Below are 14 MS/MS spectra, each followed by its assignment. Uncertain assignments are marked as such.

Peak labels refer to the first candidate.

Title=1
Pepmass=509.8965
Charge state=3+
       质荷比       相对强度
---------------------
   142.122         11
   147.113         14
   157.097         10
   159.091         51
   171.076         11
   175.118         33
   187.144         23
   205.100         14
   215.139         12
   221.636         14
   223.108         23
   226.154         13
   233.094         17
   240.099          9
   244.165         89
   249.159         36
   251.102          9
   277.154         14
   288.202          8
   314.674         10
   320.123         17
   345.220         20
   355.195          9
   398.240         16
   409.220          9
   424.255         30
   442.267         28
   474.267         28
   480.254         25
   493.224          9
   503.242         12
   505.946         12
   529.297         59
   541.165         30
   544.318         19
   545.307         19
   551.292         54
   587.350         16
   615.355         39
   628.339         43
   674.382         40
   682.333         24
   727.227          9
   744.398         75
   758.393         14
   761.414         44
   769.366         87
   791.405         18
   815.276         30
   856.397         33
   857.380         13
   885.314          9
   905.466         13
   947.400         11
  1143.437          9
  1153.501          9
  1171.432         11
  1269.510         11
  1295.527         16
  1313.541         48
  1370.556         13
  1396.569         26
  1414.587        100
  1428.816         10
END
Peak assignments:
* 147.113 = y_1
* 159.091 = Imm-W
* 187.144 = a_2
* 215.139 = b_2
* 221.636 = y_4^2
* 226.154 = y_2-H2O
* 244.165 = y_2
* 424.255 = y_4-H2O
* 442.267 = y_4
* 529.297 = y_5
* 1153.501 = y_10
* 1295.527 = y_11-H2O
* 1313.541 = y_11
* 1396.569 = y_12-H2O
* 1414.587 = y_12
Potential peptides: {"ITC(cam)TEEGWSPTPK with a sodium ion in place of a proton (+21.982 Da); the site is not settled": "90%"}

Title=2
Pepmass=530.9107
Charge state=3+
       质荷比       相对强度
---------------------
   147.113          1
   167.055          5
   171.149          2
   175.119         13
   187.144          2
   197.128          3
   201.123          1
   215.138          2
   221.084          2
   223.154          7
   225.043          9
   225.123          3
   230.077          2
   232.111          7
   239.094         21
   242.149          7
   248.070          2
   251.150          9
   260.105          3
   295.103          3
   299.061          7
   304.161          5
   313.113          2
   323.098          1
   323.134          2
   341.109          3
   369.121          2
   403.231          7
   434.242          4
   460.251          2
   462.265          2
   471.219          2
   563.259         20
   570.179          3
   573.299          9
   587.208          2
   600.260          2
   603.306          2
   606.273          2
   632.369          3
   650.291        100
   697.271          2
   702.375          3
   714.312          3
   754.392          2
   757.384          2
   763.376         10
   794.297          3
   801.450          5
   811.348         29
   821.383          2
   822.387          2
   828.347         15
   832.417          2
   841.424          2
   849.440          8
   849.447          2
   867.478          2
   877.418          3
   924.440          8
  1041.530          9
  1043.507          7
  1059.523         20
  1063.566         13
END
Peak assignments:
* 175.119 = y_1
* 201.123 = int IS
* 225.123 = b_2-NH3
* 230.077 = int NN(deam)
* 232.111 = int C(cam)V-CO
* 242.149 = b_2
* 248.070 = int SC(cam)
* 260.105 = int C(cam)V
* 304.161 = y_2
* 403.231 = y_3
* 471.219 = b_4
* 563.259 = y_4
* 600.260 = b_5
* 650.291 = y_5
* 697.271 = b_6-NH3
* 763.376 = y_6
* 828.347 = b_7
* 877.418 = y_7
Potential peptides: {"LQNN(deam)ENNISC(cam)VER": "50%", "LQN(deam)NENNISC(cam)VER": "45%"}

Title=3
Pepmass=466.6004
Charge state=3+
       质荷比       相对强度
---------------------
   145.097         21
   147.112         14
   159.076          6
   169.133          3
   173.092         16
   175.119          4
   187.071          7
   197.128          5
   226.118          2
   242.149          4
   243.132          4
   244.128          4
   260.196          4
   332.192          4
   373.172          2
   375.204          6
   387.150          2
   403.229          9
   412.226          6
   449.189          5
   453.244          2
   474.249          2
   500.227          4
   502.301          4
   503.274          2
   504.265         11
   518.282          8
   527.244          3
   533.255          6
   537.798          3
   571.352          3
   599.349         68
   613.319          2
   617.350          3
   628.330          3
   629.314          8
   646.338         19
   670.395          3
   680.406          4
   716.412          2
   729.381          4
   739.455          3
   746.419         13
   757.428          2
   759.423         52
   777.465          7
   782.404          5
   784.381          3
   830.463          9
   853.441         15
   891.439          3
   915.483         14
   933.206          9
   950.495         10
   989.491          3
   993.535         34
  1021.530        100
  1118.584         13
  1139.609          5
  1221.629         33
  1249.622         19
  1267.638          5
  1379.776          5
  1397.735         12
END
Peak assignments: none
Potential peptides: no confident match

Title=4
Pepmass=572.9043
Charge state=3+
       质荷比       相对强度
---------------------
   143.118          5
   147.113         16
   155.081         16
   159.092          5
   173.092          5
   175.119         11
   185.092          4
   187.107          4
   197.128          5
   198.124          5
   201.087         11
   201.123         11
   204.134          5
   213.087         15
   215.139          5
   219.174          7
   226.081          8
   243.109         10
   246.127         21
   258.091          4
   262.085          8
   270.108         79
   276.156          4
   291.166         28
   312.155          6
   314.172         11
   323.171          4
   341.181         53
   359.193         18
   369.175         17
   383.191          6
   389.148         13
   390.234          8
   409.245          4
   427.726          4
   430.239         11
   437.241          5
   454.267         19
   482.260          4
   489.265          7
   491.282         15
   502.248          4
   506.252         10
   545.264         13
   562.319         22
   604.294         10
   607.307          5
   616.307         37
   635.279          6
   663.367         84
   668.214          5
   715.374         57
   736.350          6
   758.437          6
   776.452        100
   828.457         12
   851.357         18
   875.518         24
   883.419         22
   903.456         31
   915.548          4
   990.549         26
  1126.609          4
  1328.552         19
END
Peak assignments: none
Potential peptides: no reliable match

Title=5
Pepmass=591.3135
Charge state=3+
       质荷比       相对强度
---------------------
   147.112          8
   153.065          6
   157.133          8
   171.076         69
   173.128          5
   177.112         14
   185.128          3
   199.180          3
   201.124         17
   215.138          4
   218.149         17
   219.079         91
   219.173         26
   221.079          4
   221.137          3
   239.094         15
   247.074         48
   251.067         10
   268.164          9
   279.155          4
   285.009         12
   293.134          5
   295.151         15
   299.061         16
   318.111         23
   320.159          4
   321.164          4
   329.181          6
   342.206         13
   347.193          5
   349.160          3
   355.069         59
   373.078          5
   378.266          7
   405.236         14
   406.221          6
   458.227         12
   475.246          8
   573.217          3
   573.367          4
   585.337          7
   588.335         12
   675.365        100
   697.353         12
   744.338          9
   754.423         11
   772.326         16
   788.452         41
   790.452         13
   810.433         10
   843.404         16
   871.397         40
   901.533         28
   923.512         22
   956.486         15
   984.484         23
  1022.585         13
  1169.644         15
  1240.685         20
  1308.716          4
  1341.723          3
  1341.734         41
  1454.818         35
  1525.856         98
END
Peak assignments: none
Potential peptides: no confident match

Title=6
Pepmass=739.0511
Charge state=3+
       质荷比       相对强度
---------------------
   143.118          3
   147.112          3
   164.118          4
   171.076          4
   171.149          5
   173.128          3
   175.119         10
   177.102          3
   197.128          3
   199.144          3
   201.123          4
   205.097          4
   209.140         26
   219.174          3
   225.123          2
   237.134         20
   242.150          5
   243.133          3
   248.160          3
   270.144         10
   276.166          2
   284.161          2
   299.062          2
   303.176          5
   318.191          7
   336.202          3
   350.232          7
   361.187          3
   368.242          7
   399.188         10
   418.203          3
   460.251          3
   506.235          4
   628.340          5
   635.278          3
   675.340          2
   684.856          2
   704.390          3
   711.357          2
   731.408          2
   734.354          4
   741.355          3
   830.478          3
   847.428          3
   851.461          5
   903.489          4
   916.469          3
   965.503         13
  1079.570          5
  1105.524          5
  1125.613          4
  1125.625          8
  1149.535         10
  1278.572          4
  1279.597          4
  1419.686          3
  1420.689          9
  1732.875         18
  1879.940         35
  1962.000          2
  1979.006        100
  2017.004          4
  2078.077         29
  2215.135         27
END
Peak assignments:
* 143.118 = Imm-K(ac)
* 171.149 = int VV-CO
* 175.119 = y_1
* 177.102 = int FG-CO
* 199.144 = int VV
* 205.097 = int FG
* 209.140 = a_2
* 237.134 = b_2
* 318.191 = b_3-H2O
* 336.202 = b_3
* 506.235 = y_4
* 635.278 = y_5
* 684.856 = b_12^2
* 734.354 = y_6
* 847.428 = y_7
* 1149.535 = y_10
* 1278.572 = y_11
* 1732.875 = y_15
* 1879.940 = y_16
* 1962.000 = y_17-NH3
* 1979.006 = y_17
* 2078.077 = y_18
* 2215.135 = precursor
Potential peptides: {"HVVFGKVK(ac)EGMNIVEAMER": "55%", "HVVFGK(ac)VKEGMNIVEAMER": "30%"}

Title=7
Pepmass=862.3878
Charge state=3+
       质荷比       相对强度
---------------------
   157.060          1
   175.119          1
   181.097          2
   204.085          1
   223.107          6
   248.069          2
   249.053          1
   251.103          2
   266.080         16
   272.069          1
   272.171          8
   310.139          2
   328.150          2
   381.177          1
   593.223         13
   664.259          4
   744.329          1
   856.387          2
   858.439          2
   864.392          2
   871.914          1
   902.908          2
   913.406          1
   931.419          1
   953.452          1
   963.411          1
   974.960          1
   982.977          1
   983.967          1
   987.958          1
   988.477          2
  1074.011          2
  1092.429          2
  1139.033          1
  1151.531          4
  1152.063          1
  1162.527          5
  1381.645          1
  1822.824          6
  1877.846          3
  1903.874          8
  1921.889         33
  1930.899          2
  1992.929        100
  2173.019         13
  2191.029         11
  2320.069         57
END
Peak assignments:
* 223.107 = a_2
* 248.069 = y_2-H2O
* 251.103 = b_2
* 266.080 = y_2
* 310.139 = a_3
* 328.150 = int PTE
* 593.223 = y_5
* 664.259 = y_6
* 856.387 = precursor-H2O^3
* 902.908 = b_16-H2O^2
* 987.958 = b_18-H2O^2
* 988.477 = y_9-H2O
* 1092.429 = b_9
* 1151.531 = b_21-H2O^2
* 1822.824 = b_16
* 1903.874 = b_17-H2O
* 1921.889 = b_17
* 1992.929 = b_18
* 2173.019 = b_20-H2O
* 2191.029 = b_20
* 2320.069 = b_21
Potential peptides: {"SYSC(cam)QVTHEGSTVE(me)K(me)TVAPTEC(cam)S": "30%", "SYSC(cam)QVTHE(me)GSTVEK(me)TVAPTEC(cam)S": "5%"}

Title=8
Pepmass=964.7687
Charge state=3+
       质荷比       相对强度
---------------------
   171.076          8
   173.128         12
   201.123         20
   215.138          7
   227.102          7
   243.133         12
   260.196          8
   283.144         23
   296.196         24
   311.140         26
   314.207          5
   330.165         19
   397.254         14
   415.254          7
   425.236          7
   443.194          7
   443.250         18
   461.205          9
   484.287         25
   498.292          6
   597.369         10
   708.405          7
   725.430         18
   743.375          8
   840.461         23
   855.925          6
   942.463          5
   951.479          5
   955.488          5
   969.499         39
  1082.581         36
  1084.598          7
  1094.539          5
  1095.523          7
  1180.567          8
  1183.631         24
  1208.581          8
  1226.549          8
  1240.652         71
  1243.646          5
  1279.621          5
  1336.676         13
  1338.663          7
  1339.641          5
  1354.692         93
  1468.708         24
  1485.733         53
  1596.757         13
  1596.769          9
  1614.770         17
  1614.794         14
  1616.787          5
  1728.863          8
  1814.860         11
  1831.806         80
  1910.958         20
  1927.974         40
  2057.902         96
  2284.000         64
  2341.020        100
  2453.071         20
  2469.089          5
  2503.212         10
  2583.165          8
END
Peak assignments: none
Potential peptides: unassigned

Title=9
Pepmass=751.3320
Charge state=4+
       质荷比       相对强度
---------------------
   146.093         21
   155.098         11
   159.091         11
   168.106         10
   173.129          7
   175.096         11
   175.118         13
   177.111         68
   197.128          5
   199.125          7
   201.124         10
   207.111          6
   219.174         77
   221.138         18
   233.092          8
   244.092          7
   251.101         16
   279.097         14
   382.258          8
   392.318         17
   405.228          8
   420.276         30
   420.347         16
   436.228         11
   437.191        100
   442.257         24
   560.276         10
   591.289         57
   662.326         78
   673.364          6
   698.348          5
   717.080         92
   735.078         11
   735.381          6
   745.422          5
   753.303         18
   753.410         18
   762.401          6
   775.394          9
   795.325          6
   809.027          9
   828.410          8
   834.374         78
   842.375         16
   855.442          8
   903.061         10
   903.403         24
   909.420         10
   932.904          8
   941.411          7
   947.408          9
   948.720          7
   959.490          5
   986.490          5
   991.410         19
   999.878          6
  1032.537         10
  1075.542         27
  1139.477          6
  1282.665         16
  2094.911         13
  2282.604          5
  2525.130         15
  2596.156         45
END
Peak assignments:
* 175.118 = y_1
* 244.092 = int GDA
* 251.101 = a_2
* 279.097 = b_2
* 405.228 = y_3
* 591.289 = y_5
* 662.326 = y_6
* 834.374 = y_8
* 947.408 = y_9-H2O
* 991.410 = y_18^2
* 1139.477 = y_11
* 2094.911 = y_19
* 2525.130 = y_23
* 2596.156 = y_24
Potential peptides: {"YDQATDTILTVTENIFSSMGDAGEMVR and a calcium ion in place of two protons (+37.947 Da), position not fixed by the fragments": "40%"}

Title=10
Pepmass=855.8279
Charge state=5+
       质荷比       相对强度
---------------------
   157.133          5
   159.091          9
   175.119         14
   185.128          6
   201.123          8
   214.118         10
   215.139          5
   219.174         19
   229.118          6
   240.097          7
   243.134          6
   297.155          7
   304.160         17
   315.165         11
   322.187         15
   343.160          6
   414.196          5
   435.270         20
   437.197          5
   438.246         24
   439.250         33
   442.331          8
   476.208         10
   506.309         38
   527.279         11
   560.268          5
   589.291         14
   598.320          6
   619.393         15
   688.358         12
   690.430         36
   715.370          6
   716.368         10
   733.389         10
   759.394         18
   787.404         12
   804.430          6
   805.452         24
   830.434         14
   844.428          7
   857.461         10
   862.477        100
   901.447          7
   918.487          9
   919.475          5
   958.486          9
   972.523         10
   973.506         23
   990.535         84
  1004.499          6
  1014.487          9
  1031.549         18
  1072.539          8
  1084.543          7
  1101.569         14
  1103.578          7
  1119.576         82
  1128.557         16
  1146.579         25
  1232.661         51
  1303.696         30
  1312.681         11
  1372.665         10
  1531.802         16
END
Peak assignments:
* 159.091 = Imm-W
* 175.119 = y_1
* 304.160 = y_2
* 476.208 = y_4
* 589.291 = y_5
* 688.358 = y_6
* 759.394 = y_7
* 830.434 = y_8
* 958.486 = y_9
* 1004.499 = b_9
* 1014.487 = y_18-NH3^2
* 1072.539 = y_10
* 1372.665 = y_12
Potential peptides: {"FLEALQAAC(cam)VPVMLSNGWELPFSEVINWNQAAVIGDER selected as M+1": "90%"}
Backbone bonds with an ion: 11 of 37
Order taken from the database: F1-C9, V10-I26, N27-W28, G35-D36

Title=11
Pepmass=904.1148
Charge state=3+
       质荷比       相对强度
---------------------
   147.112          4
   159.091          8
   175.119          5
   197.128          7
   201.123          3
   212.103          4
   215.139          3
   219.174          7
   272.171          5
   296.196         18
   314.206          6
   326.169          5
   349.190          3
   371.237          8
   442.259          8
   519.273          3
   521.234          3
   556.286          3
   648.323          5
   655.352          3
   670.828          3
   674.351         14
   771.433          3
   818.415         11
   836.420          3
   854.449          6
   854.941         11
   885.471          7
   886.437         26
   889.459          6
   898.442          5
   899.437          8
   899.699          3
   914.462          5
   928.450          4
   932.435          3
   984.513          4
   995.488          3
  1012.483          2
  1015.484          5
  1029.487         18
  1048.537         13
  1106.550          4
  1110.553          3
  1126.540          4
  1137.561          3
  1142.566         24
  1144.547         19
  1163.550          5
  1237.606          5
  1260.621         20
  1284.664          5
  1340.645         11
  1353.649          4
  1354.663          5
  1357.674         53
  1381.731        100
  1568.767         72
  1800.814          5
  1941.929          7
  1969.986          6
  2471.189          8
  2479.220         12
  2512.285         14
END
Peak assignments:
* 175.119 = y_1
* 212.103 = int PGG
* 272.171 = y_2
* 371.237 = y_3
* 521.234 = int PGGPPD
* 670.828 = y_12-NH3^2
* 771.433 = y_7
* 885.471 = y_8
* 898.442 = b_8
* 1029.487 = b_9
* 1048.537 = y_9
* 1142.566 = b_10
* 1163.550 = y_10
* 1260.621 = y_11
* 1340.645 = y_12-NH3
* 1353.649 = b_13
* 1354.663 = b_13 isotope
* 1357.674 = y_12
* 1568.767 = y_15
Potential peptides: {"GTNHLLFN(deam)MLPGGPPDYNTALDVPR": "55%", "GTN(deam)HLLFNMLPGGPPDYNTALDVPR": "40%"}

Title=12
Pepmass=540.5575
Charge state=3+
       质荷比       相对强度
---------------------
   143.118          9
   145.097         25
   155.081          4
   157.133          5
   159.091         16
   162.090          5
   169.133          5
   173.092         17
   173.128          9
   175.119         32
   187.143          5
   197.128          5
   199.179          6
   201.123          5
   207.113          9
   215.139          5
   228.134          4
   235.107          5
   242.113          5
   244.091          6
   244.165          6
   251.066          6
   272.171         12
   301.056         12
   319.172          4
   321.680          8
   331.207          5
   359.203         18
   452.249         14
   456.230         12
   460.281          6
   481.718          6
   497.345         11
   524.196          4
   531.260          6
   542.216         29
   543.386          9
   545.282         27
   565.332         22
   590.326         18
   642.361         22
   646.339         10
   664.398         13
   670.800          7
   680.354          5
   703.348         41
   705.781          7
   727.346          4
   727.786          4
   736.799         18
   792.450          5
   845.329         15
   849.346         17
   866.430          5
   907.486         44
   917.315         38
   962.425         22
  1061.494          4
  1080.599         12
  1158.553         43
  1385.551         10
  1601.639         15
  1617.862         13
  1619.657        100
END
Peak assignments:
* 159.091 = Imm-W
* 175.119 = y_1
* 207.113 = a_2
* 235.107 = b_2
* 272.171 = y_2
* 359.203 = y_3
* 545.282 = y_4
* 703.348 = y_6
* 727.786 = y_13-H2O^2
* 736.799 = y_13^2
* 917.315 = b_8
* 1385.551 = y_12
* 1619.657 = precursor
Potential peptides: {"FSAIC(cam)QGDGTWSPR and a calcium ion in place of two protons (+37.947 Da), position not fixed by the fragments": "90%"}

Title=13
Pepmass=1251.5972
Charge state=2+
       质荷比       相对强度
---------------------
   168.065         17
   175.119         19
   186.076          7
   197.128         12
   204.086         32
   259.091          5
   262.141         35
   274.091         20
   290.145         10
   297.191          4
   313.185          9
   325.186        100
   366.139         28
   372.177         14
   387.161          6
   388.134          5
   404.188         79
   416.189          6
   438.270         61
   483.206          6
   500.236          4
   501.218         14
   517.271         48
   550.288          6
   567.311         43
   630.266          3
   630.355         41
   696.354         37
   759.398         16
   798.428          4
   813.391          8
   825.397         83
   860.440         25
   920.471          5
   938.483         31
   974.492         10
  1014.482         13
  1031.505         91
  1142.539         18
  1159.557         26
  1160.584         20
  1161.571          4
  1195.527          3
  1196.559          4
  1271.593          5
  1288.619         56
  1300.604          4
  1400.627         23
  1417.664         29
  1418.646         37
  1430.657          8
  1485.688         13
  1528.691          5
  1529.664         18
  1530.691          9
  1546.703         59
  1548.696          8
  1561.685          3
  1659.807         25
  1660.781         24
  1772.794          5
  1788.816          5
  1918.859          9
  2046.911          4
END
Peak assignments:
* 175.119 = y_1
* 290.145 = y_2
* 387.161 = y_3-NH3
* 404.188 = y_3
* 517.271 = y_4
* 630.355 = y_5
* 813.391 = b_7
* 860.440 = y_7
* 974.492 = y_8
* 1300.604 = y_11-H2O
* 1528.691 = b_13
Potential peptides: {"LGQLEEE(me)LEEEQSNSE(me)LLNDR": "10%", "LGQLE(me)EELEEEQSNSE(me)LLNDR": "5%", "LGQLEE(me)ELEEEQSNSE(me)LLNDR": "5%"}

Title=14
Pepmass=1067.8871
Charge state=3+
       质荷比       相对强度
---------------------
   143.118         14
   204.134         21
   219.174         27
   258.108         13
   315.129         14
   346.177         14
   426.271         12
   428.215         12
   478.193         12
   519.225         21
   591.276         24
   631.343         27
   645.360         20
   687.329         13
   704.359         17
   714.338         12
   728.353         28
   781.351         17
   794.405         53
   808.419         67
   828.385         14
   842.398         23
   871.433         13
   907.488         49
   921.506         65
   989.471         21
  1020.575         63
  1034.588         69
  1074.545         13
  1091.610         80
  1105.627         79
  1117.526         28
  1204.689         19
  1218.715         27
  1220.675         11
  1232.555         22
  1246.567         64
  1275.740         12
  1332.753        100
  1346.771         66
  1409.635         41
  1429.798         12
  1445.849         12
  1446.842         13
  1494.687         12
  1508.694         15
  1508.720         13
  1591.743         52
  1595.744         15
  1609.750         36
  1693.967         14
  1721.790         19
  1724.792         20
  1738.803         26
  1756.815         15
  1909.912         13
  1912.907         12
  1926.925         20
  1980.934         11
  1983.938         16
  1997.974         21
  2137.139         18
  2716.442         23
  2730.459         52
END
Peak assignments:
* 204.134 = y_2
* 258.108 = int QE
* 315.129 = int NEA
* 428.215 = int NEAL
* 478.193 = int YNEA
* 631.343 = y_6
* 728.353 = b_6
* 794.405 = y_7
* 842.398 = b_7
* 907.488 = y_8
* 989.471 = b_8
* 1020.575 = y_9
* 1091.610 = y_10
* 1117.526 = b_9
* 1204.689 = y_11
* 1246.567 = b_10
* 1275.740 = y_12
* 1332.753 = y_13
* 1409.635 = b_11
* 1445.849 = y_14
* 1446.842 = y_14 isotope
* 1508.694 = b_12
* 1591.743 = b_13-H2O
* 1609.750 = b_13
* 1693.967 = y_16
* 1738.803 = b_14-H2O
* 1756.815 = b_14
* 1909.912 = b_16-NH3
* 1926.925 = b_16
* 1980.934 = b_17-NH3
* 1997.974 = b_17
Potential peptides: {"NK(me)DQEVNFQEYVTFLGALALIYNEALKG": "60%", "NKDQE(me)VNFQEYVTFLGALALIYNEALKG": "15%", "NKD(me)QEVNFQEYVTFLGALALIYNEALKG": "10%"}

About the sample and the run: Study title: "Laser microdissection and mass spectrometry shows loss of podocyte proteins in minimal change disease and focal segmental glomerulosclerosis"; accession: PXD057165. Sample source (organism): Homo sapiens. The protease here was trypsin. The instrument in this experiment was Q Exactive.